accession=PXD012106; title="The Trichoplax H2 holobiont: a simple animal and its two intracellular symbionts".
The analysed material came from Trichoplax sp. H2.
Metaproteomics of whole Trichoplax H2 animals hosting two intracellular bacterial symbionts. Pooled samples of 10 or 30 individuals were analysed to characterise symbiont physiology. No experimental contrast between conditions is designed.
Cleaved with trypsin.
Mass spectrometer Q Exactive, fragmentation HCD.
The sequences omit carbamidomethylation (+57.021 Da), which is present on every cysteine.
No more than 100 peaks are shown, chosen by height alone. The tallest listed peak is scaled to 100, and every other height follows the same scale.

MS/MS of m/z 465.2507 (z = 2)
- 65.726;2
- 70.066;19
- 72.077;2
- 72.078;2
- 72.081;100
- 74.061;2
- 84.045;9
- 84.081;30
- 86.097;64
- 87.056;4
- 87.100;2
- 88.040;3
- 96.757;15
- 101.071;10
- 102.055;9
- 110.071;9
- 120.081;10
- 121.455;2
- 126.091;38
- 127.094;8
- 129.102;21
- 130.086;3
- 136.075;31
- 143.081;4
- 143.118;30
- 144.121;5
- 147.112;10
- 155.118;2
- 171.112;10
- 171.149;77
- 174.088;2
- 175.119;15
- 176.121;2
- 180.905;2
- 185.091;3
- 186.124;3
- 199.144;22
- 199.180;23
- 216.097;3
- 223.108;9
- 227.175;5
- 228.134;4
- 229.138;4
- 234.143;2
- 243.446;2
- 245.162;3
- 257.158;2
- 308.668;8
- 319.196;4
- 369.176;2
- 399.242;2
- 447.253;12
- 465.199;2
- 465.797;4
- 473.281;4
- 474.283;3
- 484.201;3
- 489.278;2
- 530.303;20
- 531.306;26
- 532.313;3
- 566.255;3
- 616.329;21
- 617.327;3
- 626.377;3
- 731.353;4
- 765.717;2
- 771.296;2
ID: VVDPAEATK
Estimated confidence: 95%
Mods: none
Theoretical neutral mass: 928.4866 Da
Mass error: +0.3 ppm
Matched intensity: 45%
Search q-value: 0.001
What each peak is:
y1 147.11
y3 319.20
y6 616.33
y6(2+) 308.67
y7 731.35
b2 199.14
y1-H2O 129.10
y1-NH3 130.09
a2 171.15
internal PAEA 369.18
immonium P 70.07
immonium V 72.08
immonium T 74.06
immonium E-H2O 84.05
immonium K-NH3 84.08
immonium D 88.04
immonium E 102.06
y6 isotope 617.33